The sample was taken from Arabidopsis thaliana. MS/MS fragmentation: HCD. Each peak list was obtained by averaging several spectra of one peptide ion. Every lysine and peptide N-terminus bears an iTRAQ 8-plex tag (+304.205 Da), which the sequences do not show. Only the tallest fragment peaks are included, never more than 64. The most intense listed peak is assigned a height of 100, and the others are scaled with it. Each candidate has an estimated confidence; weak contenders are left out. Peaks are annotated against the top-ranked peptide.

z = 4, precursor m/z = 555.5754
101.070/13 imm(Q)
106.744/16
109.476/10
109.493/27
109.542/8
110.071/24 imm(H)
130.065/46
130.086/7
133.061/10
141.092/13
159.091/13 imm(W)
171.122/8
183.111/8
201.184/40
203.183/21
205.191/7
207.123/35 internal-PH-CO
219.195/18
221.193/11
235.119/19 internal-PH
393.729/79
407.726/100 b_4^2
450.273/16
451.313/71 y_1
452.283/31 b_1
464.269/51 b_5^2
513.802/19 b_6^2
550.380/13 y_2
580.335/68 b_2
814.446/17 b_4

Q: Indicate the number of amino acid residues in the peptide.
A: It has 13 residues.

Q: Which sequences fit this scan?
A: FQPHLVWTLDQVK
Confidence in the match: confident
Other contenders: none

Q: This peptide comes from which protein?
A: Thiosulfate/3-mercaptopyruvate sulfurtransferase 1, mitochondrial (STR1, O64530), residues 243 to 255.

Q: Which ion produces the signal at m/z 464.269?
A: It is b_5^2 at m/z 464.269: the first 5 residues (FQPHL), charge 2+.

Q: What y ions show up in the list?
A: y1 and y2.